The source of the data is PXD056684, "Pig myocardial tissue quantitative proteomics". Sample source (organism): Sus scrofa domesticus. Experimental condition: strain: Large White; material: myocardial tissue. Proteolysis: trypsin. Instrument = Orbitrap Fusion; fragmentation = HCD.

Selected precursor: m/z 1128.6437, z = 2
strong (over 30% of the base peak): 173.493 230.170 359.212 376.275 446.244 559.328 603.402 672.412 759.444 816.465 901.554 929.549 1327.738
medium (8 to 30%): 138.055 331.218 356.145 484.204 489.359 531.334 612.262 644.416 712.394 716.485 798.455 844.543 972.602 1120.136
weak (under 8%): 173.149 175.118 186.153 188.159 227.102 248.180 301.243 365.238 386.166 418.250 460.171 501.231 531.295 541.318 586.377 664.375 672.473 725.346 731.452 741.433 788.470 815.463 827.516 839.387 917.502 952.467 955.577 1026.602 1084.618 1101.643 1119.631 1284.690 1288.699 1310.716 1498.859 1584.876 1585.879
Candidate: (+229.16)-ESLLSGIPEEQQLNLK(+229.16)
Match confidence: 99%
Mods: a TMT 6/10/11-plex tag on the N-terminus and a TMT 6/10/11-plex tag on K16
Elemental formula: C94[13C]8H172N22[15N]2O32
Precursor error: -2.2 ppm
Cleavages seen: 15 of 15
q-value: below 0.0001
Order taken from the database: none
Ion assignments: {"b6": 816.465, "b7": 929.549, "cleaved tag": 230.170, "b3": 559.328, "y1": 376.275, "b4": 672.412, "b2": 446.244, "y9": 1327.738, "a7": 901.554, "b5": 759.444, "y3": 603.402, "b1": 359.212, "y2": 489.359, "a3": 531.334, "b6-H2O": 798.455, "y4": 716.485, "a1": 331.218, "y5": 844.543, "p-NH3++": 1120.136, "a4": 644.416, "int(PEEQQ)": 612.262, "int(PEE)": 356.145, "y6": 972.602, "int(PEEQ)": 484.204, "int(PE)": 227.102, "a2": 418.250, "b3-H2O": 541.318, "y7": 1101.643, "a5": 731.452, "y9-NH3": 1310.716, "int(PEEQQL)": 725.346, "a6": 788.470, "b5-H2O": 741.433, "y6-NH3": 955.577, "p-H2O++": 1119.631, "b8": 1026.602, "b10": 1284.690, "y12 iso1": 1585.879, "y7-NH3": 1084.618, "y3-NH3": 586.377, "y5-NH3": 827.516, "y9++": 664.375, "int(EQQ)": 386.166, "y12": 1584.876}